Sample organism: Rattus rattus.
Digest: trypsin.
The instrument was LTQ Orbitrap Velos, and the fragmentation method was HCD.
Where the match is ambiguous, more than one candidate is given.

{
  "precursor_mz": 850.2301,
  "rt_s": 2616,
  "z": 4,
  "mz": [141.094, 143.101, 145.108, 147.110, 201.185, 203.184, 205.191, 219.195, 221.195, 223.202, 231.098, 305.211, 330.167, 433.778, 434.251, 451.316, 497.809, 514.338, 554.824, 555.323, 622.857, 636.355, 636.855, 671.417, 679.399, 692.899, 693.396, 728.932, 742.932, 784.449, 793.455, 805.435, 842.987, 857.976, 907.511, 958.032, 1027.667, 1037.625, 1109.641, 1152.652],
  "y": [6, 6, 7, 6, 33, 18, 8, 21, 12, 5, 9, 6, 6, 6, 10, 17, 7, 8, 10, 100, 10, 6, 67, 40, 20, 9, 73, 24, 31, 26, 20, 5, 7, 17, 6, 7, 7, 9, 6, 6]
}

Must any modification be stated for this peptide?
Yes, as follows: an iTRAQ 8-plex tag on the N-terminus, an iTRAQ 8-plex tag on K2, an iTRAQ 8-plex tag on K20 and an iTRAQ 8-plex tag on K21.

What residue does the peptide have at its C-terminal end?
Lysine (K)

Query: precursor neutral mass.
The value is 3396.891 Da, the product of (m/z − 1.00728) and 4.

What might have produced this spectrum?
[+304.2054]-EK[+304.2054]GADYLVTEVENGGSLGSK[+304.2054]K[+304.2054]
Confidence: almost certain

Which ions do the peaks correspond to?
y1+ 451.316
y4+ 1027.667
y4++ 514.338
y8++ 671.417
b1+ 434.251
b2++ 433.778
b4++ 497.809
b5+ 1109.641
b5++ 555.323
b6++ 636.855
b7++ 693.396
b8++ 742.932
b9++ 793.455
b10++ 857.976
b11++ 907.511
b9-H2O++ 784.449
internal-TE 231.098
internal-VTE 330.167
cleaved tag 305.211

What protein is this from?
Pyruvate kinase PKM (Pkm, P11980, Rattus norvegicus), residues 187 to 207 (not unique: other genes encoding it, 4).

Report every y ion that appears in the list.
y1, y4 and y8.

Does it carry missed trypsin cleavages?
2, C-terminal to K2 and K20.